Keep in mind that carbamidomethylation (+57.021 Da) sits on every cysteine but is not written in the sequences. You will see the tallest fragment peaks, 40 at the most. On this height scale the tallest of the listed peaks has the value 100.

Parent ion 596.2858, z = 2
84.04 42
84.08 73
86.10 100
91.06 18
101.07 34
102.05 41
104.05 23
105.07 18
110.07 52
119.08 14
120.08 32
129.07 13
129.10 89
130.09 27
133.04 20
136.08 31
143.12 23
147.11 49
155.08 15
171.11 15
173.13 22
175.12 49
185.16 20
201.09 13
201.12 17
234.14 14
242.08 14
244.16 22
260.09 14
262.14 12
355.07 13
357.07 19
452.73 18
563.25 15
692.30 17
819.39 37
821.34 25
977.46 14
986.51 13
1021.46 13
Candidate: DSGISGINEGSR
Match confidence: 0.70
Runners-up: something unlisted [0.30]
Precursor neutral mass: 1190.557 Da
What each peak is: 175.12 -> y(1)+ +R; 819.39 -> y(8)+; 260.09 -> b(3)+ +DSG; 242.08 -> b(3)-H2O+; 84.04 -> imm E-H2O; 86.10 -> imm L/I; 102.05 -> imm E

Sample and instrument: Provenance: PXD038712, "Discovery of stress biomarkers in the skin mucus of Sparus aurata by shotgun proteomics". The origin of the sample is Sparus aurata. Sample details: material: skin mucus; treatment: hypoxia. The digest was prepared with trypsin. Run on Q Exactive.